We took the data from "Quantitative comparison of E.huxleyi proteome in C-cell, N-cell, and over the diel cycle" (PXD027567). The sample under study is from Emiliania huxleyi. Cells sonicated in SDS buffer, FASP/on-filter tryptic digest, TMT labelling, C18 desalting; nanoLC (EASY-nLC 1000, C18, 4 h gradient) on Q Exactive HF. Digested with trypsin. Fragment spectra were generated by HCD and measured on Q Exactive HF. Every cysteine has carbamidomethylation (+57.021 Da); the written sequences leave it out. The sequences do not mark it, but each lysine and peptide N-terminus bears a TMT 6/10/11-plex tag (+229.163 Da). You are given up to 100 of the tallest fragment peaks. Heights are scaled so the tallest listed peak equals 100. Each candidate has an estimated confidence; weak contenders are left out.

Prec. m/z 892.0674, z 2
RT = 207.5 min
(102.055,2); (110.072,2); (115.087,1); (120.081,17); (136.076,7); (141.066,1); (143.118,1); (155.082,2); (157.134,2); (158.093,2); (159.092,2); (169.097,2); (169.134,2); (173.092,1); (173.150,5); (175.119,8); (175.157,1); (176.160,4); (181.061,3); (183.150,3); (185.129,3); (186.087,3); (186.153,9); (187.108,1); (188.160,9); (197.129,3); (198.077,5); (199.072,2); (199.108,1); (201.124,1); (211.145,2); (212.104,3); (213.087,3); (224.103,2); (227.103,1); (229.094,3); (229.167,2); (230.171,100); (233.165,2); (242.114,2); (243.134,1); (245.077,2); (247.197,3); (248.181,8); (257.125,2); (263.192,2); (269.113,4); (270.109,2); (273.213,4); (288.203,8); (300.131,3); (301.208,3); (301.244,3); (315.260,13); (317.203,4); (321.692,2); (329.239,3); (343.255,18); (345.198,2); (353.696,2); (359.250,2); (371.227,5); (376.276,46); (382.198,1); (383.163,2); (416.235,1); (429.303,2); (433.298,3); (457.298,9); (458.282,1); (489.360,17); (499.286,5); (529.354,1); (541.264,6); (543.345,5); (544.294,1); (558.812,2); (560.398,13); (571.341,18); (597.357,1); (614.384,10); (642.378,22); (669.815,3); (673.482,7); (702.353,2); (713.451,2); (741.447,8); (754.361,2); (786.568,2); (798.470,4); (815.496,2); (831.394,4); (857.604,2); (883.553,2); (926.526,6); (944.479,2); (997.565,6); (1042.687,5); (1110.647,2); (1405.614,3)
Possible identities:
* INNAVGQALLAIK (almost certain)
Mods: only the fixed ones; Molecular formula: C75[13C]8H145N19[15N]2O21; Matched intensity: 59%; Species: Emiliania huxleyi; Order not shown by the fragments: none
Marked peaks:
intact tag	230.17
GQA internal	257.13
NNA internal	300.13
a1	315.26
b1	343.26
y1-NH3	359.25
y1	376.28
y6^2	429.30
b2	457.30
y2	489.36
a3	543.35
y3	560.40
b3	571.34
a4	614.38
b4	642.38
y4	673.48
a5	713.45
b5	741.45
y5	786.57
b6	798.47
y6	857.60
parent-NH3^2	883.55
b7	926.53
b8	997.57
y8	1042.69
b9	1110.65